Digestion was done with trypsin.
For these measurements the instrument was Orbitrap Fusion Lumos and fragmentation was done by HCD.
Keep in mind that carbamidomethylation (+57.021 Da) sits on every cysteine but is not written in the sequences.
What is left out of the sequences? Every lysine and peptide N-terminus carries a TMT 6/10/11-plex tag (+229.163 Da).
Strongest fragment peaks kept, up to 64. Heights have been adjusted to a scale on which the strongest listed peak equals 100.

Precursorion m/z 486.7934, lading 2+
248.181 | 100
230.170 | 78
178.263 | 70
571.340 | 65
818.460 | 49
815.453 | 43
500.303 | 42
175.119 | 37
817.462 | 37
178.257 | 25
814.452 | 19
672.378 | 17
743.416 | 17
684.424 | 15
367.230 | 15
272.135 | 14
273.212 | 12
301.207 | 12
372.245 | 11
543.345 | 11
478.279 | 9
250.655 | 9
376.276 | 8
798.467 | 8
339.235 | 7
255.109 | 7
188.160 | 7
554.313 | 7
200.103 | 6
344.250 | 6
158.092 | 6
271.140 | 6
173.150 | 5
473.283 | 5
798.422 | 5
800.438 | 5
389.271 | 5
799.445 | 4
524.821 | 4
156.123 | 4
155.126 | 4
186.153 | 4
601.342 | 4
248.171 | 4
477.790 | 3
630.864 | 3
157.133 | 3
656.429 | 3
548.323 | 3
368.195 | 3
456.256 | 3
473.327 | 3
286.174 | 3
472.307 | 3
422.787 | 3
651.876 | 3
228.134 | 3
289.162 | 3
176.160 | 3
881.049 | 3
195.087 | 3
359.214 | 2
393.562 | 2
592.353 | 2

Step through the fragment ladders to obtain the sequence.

Since the precursor at m/z 486.7934 has charge 2+, its neutral mass is 971.572 Da.

Reading from the C-terminal end, the y series starts at water plus a proton (19.018):
y1 175.119: +156.101 = R
y2 289.162: +114.043 = N
y4 473.283: +184.121 = a gap, perhaps A + L/I
y5 601.342: +128.059 = Q
y6 672.378: +71.036 = A
From: last y ion; to: whole peptide (MH+); difference: 300.20 = A with the terminal +229.16

b series, read from the N-terminus, starting from a proton (1.007):
b1 301.207: +300.200 = A with the terminal +229.16
b2 372.245: +71.038 = A
b3 500.303: +128.058 = Q
b4 571.340: +71.037 = A
b5 684.424: +113.084 = L/I
b6 798.467: +114.043 = N
What remains between the final b ion and the whole peptide (MH+, less water)? 156.10 = R

The spectrum matches AAQALNR, whose calculated mass is 971.572 Da. The ladders do not distinguish L from I.

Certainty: 99%
Assignments: 158.092 y1-NH3, 175.119 y1, 230.170 whole tag, 271.140 int AQA, 272.135 y2-NH3, 273.212 a1, 289.162 y2, 301.207 b1, 344.250 a2, 372.245 b2, 456.256 y4-NH3, 472.307 a3, 473.283 y4, 477.790 p-H2O++, 478.279 p-NH3++, 500.303 b3, 543.345 a4, 554.313 b4-NH3, 571.340 b4, 601.342 y5, 656.429 a5, 672.378 y6, 684.424 b5, 798.467 b6